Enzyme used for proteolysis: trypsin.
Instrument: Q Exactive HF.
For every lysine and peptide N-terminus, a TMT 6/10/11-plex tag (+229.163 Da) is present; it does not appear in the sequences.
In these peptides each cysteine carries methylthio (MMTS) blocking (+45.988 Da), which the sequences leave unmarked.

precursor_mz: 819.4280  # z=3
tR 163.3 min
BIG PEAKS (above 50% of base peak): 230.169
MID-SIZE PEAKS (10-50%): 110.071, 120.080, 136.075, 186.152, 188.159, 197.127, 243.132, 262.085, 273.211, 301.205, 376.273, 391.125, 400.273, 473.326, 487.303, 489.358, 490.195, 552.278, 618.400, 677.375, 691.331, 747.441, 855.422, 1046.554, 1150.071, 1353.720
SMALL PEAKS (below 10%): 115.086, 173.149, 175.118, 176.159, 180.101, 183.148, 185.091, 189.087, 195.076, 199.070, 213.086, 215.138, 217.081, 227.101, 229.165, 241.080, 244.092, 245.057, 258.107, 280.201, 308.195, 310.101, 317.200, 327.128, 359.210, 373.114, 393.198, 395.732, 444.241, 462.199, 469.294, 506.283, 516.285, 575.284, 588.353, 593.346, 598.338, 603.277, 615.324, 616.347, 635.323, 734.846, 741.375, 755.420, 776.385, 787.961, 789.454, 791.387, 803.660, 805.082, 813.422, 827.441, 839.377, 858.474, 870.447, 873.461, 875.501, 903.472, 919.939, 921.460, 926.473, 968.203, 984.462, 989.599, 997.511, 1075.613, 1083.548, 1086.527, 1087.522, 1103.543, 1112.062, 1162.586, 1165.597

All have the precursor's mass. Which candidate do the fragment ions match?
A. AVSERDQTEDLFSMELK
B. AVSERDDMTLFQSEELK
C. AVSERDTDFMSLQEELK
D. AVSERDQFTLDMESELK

Option C. Counting the matched b and y ions gives 10 for A, 12 for B, 20 for C and 11 for D.

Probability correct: 99%
Annotation: 376.27 y1+; 489.36 y2+; 618.40 y3+; 747.44 y4+; 875.50 y5+; 1075.61 y7+; 1353.72 y9+; 301.21 b1+; 400.27 b2+; 487.30 b3+; 616.35 b4+; 444.24 b6++; 1103.54 b8+; 552.28 b8++; 691.33 b10++; 734.85 b11++; 791.39 b12++; 855.42 b13++; 919.94 b14++; 984.46 b15++; 858.47 y5-NH3+; 469.29 b3-H2O+; 598.34 b4-H2O+; 755.42 b5-NH3+; 870.45 b6-NH3+; 1086.53 b8-NH3+; 273.21 a1+; 588.35 a4+; 813.42 p-H2O+++; 189.09 internal-SE-CO; 199.07 internal-SE-H2O; 215.14 internal-EL-CO; 217.08 internal-SE; 243.13 internal-EL; 258.11 internal-QE; 120.08 Imm-F; 230.17 tag ion; 1087.52 b8-NH3+ M+1